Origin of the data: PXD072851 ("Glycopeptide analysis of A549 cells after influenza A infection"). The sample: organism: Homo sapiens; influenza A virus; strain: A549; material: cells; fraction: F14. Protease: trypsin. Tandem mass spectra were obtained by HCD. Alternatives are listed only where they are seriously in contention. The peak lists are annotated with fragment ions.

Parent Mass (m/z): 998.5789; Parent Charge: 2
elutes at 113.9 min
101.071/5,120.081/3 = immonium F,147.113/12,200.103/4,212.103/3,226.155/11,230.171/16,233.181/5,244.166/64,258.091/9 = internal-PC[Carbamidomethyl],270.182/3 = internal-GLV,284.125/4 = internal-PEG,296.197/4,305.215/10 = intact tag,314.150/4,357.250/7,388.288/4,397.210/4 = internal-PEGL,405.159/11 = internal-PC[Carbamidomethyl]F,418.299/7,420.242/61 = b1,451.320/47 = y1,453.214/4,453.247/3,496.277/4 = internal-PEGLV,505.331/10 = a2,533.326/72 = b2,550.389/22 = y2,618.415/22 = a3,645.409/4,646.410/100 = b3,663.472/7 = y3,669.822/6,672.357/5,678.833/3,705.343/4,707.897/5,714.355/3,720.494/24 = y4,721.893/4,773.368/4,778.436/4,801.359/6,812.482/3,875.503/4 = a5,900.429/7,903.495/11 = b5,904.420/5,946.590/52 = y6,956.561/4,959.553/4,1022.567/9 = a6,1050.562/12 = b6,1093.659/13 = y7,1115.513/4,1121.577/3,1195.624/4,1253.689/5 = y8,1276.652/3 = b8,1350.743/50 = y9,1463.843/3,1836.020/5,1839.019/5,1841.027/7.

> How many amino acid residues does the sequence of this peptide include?
It has 12 residues.

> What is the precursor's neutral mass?
From (m/z − 1.00728) × 2 we get 1995.143 Da.

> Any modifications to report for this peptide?
Affirmative: a TMTpro tag on the N-terminus, carbamidomethylation on C5 and a TMTpro tag on K12.

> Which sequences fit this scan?
[TMTpro]-DLLPC[Carbamidomethyl]FPEGLVK[TMTpro]
Reliability: 99%

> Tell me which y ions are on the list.
y1, y2, y3, y4, y6, y7, y8 and y9.

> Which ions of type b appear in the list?
b1, b2, b3, b5, b6 and b8.

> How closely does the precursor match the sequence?
Referenced to the computed m/z of 998.5753, the error is +3.6 ppm.

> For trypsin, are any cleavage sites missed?
Missed sites: 0.